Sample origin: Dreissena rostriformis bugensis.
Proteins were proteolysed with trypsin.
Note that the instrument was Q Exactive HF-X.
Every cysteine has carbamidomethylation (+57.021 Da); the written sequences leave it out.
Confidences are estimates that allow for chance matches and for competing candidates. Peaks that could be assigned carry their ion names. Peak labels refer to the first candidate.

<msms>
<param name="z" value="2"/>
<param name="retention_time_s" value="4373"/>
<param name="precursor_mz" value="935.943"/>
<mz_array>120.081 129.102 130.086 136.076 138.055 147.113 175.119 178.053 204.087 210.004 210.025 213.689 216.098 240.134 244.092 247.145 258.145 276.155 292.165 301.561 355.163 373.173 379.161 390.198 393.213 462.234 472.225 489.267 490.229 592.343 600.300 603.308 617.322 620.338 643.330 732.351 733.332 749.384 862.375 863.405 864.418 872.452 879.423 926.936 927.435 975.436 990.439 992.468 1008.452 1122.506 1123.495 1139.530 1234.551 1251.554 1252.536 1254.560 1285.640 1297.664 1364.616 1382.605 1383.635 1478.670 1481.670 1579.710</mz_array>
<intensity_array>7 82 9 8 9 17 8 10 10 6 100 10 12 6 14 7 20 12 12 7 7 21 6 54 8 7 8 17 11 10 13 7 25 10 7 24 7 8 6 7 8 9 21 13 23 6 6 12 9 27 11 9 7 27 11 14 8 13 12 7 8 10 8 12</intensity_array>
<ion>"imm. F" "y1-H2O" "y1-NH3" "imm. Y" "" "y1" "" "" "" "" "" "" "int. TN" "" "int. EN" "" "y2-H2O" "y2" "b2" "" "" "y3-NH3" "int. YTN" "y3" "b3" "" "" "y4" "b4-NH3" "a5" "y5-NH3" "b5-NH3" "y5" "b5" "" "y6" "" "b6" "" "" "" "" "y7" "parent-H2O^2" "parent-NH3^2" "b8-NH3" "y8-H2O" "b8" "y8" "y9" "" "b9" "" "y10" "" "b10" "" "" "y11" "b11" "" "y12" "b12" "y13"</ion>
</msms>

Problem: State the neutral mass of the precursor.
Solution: Take the m/z, subtract 1.00728, multiply what remains by 2, and you get 1869.871 Da.

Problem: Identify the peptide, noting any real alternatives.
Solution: KYTNLENEFDQVNEK
Reliability: 99%
Alternatives: -

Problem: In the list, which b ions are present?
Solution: b2, b3, b5, b6, b8, b9, b10, b11 and b12.

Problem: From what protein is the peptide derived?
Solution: Tropomyosin (DPMN_114642, A0A9D4QRY0, Dreissena polymorpha), residues 49 to 63.